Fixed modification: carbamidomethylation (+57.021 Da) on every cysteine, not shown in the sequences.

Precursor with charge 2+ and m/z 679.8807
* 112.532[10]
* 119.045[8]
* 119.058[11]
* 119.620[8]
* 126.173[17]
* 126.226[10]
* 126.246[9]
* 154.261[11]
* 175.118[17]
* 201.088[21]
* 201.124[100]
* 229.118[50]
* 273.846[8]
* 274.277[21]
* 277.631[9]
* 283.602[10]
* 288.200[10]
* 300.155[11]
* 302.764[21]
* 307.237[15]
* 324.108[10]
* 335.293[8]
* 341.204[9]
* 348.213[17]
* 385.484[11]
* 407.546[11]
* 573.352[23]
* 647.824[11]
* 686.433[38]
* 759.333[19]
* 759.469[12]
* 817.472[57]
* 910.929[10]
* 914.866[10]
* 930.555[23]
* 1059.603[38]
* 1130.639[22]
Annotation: a2 201.12 | y6 817.47 | b2 229.12 | y5 686.43 | y8 1059.60 | y4 573.35 | y7 930.56 | y9 1130.64 | int. AE 201.09 | y1 175.12 | b3 300.16 | y2 288.20
Sequences that fit: {"DLAELMIWVLR": "very high"}
Molecular formula: C63H103N15O16S
Error: +3.0 ppm
Matched intensity: 58%
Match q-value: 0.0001
Protein's organism: Drosophila melanogaster
Neutral mass: 1357.747 Da
Stretches of unproven order: D1-L2, W8-V9

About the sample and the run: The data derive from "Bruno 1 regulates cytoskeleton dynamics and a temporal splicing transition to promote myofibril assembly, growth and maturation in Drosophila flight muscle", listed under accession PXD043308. The material is from Drosophila melanogaster. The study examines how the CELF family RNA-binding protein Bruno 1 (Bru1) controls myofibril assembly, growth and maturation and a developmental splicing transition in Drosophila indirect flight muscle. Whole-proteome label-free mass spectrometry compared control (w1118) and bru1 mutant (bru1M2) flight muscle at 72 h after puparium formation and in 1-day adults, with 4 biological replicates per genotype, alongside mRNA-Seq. Sample conditions: material: flight muscle. Protease for the digest: trypsin. For these measurements the instrument was Q Exactive HF and fragmentation was done by HCD.